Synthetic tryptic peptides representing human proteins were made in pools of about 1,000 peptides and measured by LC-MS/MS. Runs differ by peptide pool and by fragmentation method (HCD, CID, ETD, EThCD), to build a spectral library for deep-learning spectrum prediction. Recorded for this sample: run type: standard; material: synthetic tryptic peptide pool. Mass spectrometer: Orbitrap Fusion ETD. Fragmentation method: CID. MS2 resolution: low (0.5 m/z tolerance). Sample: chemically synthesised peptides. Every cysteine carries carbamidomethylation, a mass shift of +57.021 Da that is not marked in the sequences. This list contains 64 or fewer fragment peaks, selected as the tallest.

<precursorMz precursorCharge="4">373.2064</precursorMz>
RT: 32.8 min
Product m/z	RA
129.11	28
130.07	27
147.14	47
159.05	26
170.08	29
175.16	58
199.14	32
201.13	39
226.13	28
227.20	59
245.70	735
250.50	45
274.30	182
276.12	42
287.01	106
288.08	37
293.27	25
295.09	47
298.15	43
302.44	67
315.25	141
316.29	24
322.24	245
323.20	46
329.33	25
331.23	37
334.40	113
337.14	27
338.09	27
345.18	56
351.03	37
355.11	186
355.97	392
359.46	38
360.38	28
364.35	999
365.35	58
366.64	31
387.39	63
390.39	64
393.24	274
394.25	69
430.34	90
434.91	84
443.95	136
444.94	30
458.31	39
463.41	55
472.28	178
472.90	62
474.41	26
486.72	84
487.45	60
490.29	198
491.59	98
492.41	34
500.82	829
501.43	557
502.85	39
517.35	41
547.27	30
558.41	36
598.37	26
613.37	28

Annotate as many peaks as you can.
y1	175.16
y2	322.24
y3	393.24
y4	490.29
y4^2	245.70
y5	547.27
y5^2	274.30
b7^2	443.95
b8^3	315.25
b9^2	500.82
b9^3	334.40
b3-H2O	364.35
b7-H2O^2	434.91
b3-H2O+i	365.35
y3+i	394.25

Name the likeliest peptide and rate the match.
RKPFDEIGGPAFR
Match confidence: very high, 99%

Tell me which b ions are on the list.
b7, b8 and b9.

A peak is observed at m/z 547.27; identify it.
Ion: y5. m/z: 547.27. Corresponds to the last 5 residues (GPAFR), charge 1+.

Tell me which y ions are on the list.
y1, y2, y3, y4 and y5.